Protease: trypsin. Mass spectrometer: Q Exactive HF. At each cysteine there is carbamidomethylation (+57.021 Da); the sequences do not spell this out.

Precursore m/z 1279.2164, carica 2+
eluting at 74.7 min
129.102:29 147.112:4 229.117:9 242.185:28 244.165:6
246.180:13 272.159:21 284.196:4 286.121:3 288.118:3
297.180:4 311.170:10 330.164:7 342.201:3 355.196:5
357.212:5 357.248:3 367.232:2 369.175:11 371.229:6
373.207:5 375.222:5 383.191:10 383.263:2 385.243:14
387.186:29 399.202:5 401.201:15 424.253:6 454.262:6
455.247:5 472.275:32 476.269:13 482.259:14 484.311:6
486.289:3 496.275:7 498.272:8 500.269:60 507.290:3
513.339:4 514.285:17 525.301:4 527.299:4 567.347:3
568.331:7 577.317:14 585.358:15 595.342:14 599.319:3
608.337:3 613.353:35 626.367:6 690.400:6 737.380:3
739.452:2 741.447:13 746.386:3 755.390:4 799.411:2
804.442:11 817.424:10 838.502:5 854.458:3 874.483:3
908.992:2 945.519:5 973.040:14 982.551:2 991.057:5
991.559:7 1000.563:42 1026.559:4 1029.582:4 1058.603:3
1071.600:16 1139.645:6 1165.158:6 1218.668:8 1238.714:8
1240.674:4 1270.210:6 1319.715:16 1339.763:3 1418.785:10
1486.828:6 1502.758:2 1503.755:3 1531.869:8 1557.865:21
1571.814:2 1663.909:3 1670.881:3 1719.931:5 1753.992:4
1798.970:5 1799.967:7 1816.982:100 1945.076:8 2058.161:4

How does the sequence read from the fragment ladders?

With a charge of 2+, the precursor at m/z 1279.2164 amounts to 2556.418 Da as a neutral molecule.

y ladder (C-terminus first), start = water + proton (19.018):
y1 147.112: +128.094 = K
y2 246.180: +99.068 = V
y3 375.222: +129.042 = E
y4 476.269: +101.047 = T
y5 577.317: +101.048 = T
y6 690.400: +113.083 = L/I
y7 804.442: +114.042 = N
y9 1000.563: +196.121 = perhaps P + V (order unknown)
y10 1071.600: +71.037 = A
y11 1218.668: +147.068 = F
y12 1319.715: +101.047 = T
y13 1418.785: +99.070 = V
y14 1531.869: +113.084 = L/I
y16 1719.931: +188.062 = perhaps G + M, or S + T (order unknown)
y17 1816.982: +97.051 = P
y18 1945.076: +128.094 = K
y19 2058.161: +113.085 = L/I
The whole peptide (MH+) lies 499.26 above the last y ion, matching a stretch that the mass alone does not identify

b series from the N-terminal end, starting value H+ (1.007):
b2 229.117: +228.110 = perhaps D + L/I, or E + V, or M + P (order unknown)
b3 330.164: +101.047 = T
b4 387.186: +57.022 = G
b5 500.269: +113.083 = L/I
b6 613.353: +113.084 = L/I
b7 741.447: +128.094 = K
b8 838.502: +97.055 = P
b10 1026.559: +188.057 = perhaps G + M (order unknown)
b11 1139.645: +113.086 = L/I
b12 1238.714: +99.069 = V
b13 1339.763: +101.049 = T
b14 1486.828: +147.065 = F
b15 1557.865: +71.037 = A
b17 1753.992: +196.127 = perhaps P + V (order unknown)

Putting the steps together: [gap 228.110]TGLLKP[gap 188.057]LVTFA[gap 196.127]NLTTEVK. This is not a full sequence. L is written for L/I.

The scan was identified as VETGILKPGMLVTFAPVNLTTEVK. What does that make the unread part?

- VE: calculated 228.111, observed 228.110
- GM: calculated 188.062, observed 188.057
- PV: calculated 196.121, observed 196.127
Peptide mass: 2556.424 Da (calculated).

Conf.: secure
Explained peaks: y1 (147.112) | y2 (246.180) | y3 (375.222) | y4 (476.269) | y5 (577.317) | y6 (690.400) | y7 (804.442) | y9 (1000.563) | y10 (1071.600) | y11 (1218.668) | y12 (1319.715) | y13 (1418.785) | y14 (1531.869) | y16 (1719.931) | y17 (1816.982) | y17(2+) (908.992) | y18 (1945.076) | y18(2+) (973.040) | y19 (2058.161) | y19(2+) (1029.582) | y22(2+) (1165.158) | b2 (229.117) | b3 (330.164) | b4 (387.186) | b5 (500.269) | b6 (613.353) | b7 (741.447) | b8 (838.502) | b10 (1026.559) | b11 (1139.645) | b12 (1238.714) | b13 (1339.763) | b14 (1486.828) | b15 (1557.865) | b17 (1753.992) | b19(2+) (991.057) | y1-H2O (129.102) | y3-H2O (357.212) | y9-H2O (982.551) | y17-H2O (1798.970) | y17-NH3 (1799.967) | b4-H2O (369.175) | b5-H2O (482.259) | b6-H2O (595.342) | a5 (472.275) | a6 (585.358) | parent-H2O(2+) (1270.210) | int(LK) (242.185) | int(TGI) (272.159) | int(GIL) (284.196) | int(PGM) (286.121) | int(ETG) (288.118) | int(PVN) (311.170) | int(TGIL) (385.243) | int(PGML) (399.202) | int(ETGI) (401.201) | int(PVNL) (424.253) | int(PGMLV) (498.272) | int(PVNLT) (525.301) | int(PGMLVT) (599.319) | b19(2+) isotope (991.559)